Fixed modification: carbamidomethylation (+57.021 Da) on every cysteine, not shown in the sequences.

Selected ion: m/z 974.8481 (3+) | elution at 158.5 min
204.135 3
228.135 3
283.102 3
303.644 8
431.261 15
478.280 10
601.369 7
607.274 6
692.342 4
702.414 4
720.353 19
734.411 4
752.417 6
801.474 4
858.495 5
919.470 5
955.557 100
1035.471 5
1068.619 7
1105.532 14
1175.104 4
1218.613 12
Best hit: VGADTYIWEFVSGSSAALLPGVTGIGGLGK [90%]
PTMs: none | Bond coverage: 11 of 29 | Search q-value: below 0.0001 | Protein's organism: Streptococcus mutans | Observed mass: 2921.522 Da | Order taken from the database: V1-A3, D4-Y6, W8-E9, F10-L19, G24-I25, G26-L28, G29-K30
Labelled peaks: 204.135 [y2] | 431.261 [y5] | 601.369 [y7] | 702.414 [y8] | 801.474 [y9] | 858.495 [y10] | 955.557 [y11] | 478.280 [y11^2+] | 228.135 [b3] | 607.274 [b6] | 720.353 [b7] | 1035.471 [b9]

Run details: Source species: Streptococcus mutans serotype C. Recorded for this sample: material: cytoplasmic membrane; medium: Terleckyj defined medium; genotype: sfp deletion. Digestion protease: trypsin. Data acquired on Q Exactive HF.